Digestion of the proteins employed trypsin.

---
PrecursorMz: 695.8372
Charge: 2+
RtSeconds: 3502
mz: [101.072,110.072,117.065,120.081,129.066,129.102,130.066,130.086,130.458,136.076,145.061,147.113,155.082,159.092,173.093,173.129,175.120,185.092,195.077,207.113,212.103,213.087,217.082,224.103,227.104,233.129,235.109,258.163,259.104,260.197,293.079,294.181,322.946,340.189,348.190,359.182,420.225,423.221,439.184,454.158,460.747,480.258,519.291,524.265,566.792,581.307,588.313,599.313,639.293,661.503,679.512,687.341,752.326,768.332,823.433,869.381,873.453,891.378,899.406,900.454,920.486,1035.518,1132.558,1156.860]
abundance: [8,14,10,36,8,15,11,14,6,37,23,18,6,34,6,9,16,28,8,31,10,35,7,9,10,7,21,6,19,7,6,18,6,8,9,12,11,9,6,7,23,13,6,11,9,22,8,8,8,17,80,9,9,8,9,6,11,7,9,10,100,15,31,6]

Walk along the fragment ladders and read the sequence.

Precursor at m/z 695.8372 and 2+, hence neutral mass 1389.660 Da.

Take water plus a proton (19.018) as the start and read the y series from the C-terminus:
y1 147.113: +128.095 = K
y2 294.181: +147.068 = F
y3 480.258: +186.077 = W
y4 581.307: +101.049 = T
y6 823.433: +242.126 = a gap, perhaps E + L/I, or K + N
y7 920.486: +97.053 = P
y8 1035.518: +115.032 = D
y9 1132.558: +97.040 = P
End of the y ladder to MH+: 258.11 = an open gap

b series, reading in from the N-terminus, initial value a proton (1.007):
b2 145.061: +144.054 = a gap, perhaps G + S
b3 259.104: +114.043 = N

These steps get as far as <144.054>NPDP<242.126>TWFK, leaving the gaps open.

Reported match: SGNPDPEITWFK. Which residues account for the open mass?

The gap of 144.054 is SG, calculated 144.053.
The gap of 242.126 is EI, calculated 242.127.
Calculated mass 1389.656 Da; observed 1389.660 Da.

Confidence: secure
What each peak is:
ion	m/z
a_2	117.065
immonium F	120.081
y_1-H2O	129.102
y_1-NH3	130.086
b_2	145.061
y_1	147.113
immonium W	159.092
PD-CO internal	185.092
NP internal	212.103
PD internal	213.087
PE internal	227.104
b_3	259.104
y_2	294.181
PEI internal	340.189
PDPE internal	439.184
b_5-NH3	454.158
y_7++	460.747
y_3	480.258
y_9++	566.792
y_4	581.307
y_6	823.433
y_7	920.486
y_8	1035.518
y_9	1132.558